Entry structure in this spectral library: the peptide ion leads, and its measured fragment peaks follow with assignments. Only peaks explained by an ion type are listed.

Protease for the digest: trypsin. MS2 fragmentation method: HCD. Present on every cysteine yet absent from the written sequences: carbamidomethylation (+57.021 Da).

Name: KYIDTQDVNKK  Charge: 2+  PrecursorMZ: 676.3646
147.113(33) y(1) / 243.145(30) internal NK / 864.421(38) b(7) / 947.483(77) y(8) / 1060.563(100) y(9)
1223.634(76) y(10)
Reliability: 0.99

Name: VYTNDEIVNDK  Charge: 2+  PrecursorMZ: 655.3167
136.075(100) Imm-Y / 147.113(11) y(1) / 230.077(8) internal ND / 235.144(70) a(2) / 262.141(12) y(2)
263.138(18) b(2) / 331.127(9) internal TND / 376.180(27) y(3) / 475.253(24) y(4) / 588.335(8) y(5)
596.771(9) y(10)-H2O 2+ / 717.381(12) y(6) / 832.410(11) y(7) / 929.434(7) y(8)-NH3 / 946.443(25) y(8)
1047.486(32) y(9)
Reliability: 0.99

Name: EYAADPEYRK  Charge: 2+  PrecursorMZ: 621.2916
129.103(22) y(1)-H2O / 136.076(20) Imm-Y / 143.082(7) internal AA / 147.113(8) y(1) / 265.118(53) a(2)
275.102(8) b(2)-H2O / 293.113(16) b(2) / 338.179(8) y(5)-NH3 2+ / 346.141(18) b(3)-H2O / 346.691(28) y(5) 2+
466.280(15) y(3) / 675.348(7) y(5)-NH3 / 692.373(100) y(5) / 807.402(8) y(6) / 878.443(14) y(7)
949.474(24) y(8)
Reliability: 0.99

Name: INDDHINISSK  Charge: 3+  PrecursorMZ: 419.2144
147.113(100) y(1) / 211.108(15) b(2)-NH3 / 234.145(52) y(2) / 321.177(46) y(3) / 399.730(26) y(7) 2+
457.244(26) y(8) 2+ / 482.165(27) internal NDDH / 548.307(44) y(5) / 563.267(32) y(10)-NH3 2+ / 567.251(25) a(5)
571.778(34) y(10) 2+ / 595.247(29) b(5) / 661.390(53) y(6) / 822.390(19) b(7)
Reliability: 0.99

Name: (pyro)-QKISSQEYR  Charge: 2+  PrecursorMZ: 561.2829
136.076(33) Imm-Y / 240.135(71) b(2) / 338.179(31) y(2) / 682.311(37) y(5) / 769.347(100) y(6)
882.437(38) y(7)
Reliability: 0.99